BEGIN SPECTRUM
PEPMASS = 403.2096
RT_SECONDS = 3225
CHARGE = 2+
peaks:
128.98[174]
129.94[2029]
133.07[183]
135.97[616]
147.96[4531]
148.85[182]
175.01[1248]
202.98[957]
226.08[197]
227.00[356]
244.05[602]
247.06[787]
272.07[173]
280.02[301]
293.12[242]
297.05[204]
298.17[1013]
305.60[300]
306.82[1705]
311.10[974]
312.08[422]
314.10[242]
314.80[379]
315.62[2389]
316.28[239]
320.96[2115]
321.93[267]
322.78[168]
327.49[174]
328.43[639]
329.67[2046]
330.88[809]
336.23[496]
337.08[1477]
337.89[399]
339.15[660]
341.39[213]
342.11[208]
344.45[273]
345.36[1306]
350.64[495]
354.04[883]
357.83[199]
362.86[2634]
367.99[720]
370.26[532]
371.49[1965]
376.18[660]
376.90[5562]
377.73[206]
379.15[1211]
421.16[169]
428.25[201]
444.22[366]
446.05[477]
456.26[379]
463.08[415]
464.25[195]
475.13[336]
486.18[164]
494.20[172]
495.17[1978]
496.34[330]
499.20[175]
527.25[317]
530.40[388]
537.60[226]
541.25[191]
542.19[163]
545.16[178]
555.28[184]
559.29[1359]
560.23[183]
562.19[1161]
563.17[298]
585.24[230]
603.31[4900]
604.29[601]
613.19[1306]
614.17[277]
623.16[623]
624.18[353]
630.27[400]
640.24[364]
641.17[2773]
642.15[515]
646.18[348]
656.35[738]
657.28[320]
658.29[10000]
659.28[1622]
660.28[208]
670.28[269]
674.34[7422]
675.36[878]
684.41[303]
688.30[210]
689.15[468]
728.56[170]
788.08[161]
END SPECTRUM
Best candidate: MAKLDVE
Estimated probability: 99%
Chemical formula: C34H60N8O12S | Precursor mass error: -0.6 ppm | Backbone bonds with an ion: 6 of 6 | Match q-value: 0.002
Matched peaks: 147.96 -> y1+ +E | 247.06 -> y2+ +V | 475.13 -> y4+ +LD | 603.31 -> y5+ +K | 674.34 -> y6+ +A | 202.98 -> b2+ +MA | 444.22 -> b4+ +KL | 559.29 -> b5+ +D | 658.29 -> b6+ +V | 329.67 -> b6++ | 129.94 -> y1-H2O+ | 585.24 -> y5-H2O+ | 656.35 -> y6-H2O+ | 314.10 -> b3-NH3+ | 640.24 -> b6-H2O+ | 175.01 -> a2+ | 560.23 -> b5+ 13C | 604.29 -> y5+ 13C | 659.28 -> b6+ 13C | 675.36 -> y6+ 13C

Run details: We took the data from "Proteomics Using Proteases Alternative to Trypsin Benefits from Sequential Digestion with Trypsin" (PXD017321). The analysed material came from Schizosaccharomyces pombe OY26. Sample conditions: strain: oy26; material: whole cell lysate; extract: in-gel digest with GluC. The digesting enzyme was Glu-C. Fragmentation was carried out by CID, with LTQ Orbitrap Elite as the instrument. Expect fragment mass errors of up to 0.5 m/z.